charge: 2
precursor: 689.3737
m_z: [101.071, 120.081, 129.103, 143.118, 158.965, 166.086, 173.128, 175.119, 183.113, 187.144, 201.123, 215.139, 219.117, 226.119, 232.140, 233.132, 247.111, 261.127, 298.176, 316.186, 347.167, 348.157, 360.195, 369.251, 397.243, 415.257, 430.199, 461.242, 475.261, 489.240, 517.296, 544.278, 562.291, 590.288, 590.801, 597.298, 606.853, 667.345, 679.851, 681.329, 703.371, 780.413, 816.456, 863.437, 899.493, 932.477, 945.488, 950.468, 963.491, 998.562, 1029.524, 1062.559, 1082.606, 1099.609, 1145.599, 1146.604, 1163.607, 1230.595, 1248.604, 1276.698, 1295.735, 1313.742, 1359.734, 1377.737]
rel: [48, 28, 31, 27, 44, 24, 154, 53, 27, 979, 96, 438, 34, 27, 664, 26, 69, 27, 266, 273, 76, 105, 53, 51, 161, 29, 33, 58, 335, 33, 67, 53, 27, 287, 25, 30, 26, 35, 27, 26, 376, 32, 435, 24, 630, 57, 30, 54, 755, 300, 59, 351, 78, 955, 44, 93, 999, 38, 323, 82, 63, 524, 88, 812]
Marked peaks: y1 +R 175.119, y2 +G 232.140, y3 +D 347.167, y4 +K 475.261, y5 +D 590.288, y6 +L 703.371, y7 +L 816.456, y8 +M(ox) 963.491, y9 +V 1062.559, y10 +T 1163.607, y11 +I 1276.698, b2 +TI 215.139, b3 +T 316.186, b4 +V 415.257, b5 +M(ox) 562.291, b10 1146.604, y8-CH4SO 899.493, y8-H2O 945.488, y9-CH4SO 998.562, y10-CH4SO 1099.609, y10-H2O 1145.599, b3-H2O 298.176, b4-H2O 397.243, b5-H2O 544.278, b10-CH4SO 1082.606, a2 187.144, precursor 1377.737, TV-CO internal 173.128, TV-H2O internal 183.113, TV internal 201.123, VM(ox)-CO internal 219.117, M(ox)L-CO internal 233.132, VM(ox) internal 247.111, M(ox)L internal 261.127, TVM(ox) internal 348.157, VM(ox)L internal 360.195, ITVM(ox) internal 461.242, M(ox)LLD internal 489.240
Sequences that fit:
  TITVM(ox)LLDKDGR: 0.99
PTMs: oxidation on M5
Monoisotopic mass: 1376.7334 Da
Mass error: -0.4 ppm
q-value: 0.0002
Protein match: Putative adhesin (NCAV_1344, A0A2K5AS86)
Residues: 603-614
Taxon: Candidatus Nitrosocaldus
Precursor neutral mass: 1376.733 Da
Order not fixed by the main ion series: none

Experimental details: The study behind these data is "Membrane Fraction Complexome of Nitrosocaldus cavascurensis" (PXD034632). The sample analysed here came from Candidatus Nitrosocaldus cavascurensis. Experimental condition: material: cell membrane fraction; medium: freshwater medium with 1 mM ammonium chloride and 1 mM pyruvate; setting: bioreactor batch culture at 68 °C, pH 7.0; extract: n-dodecyl-beta-D-maltoside solubilized membrane proteins, blue-native PAGE gel bands. The protease used was trypsin. Data acquired on Q Exactive HF. Where isotope peaks gave a fragment's charge, it was converted to its singly charged m/z.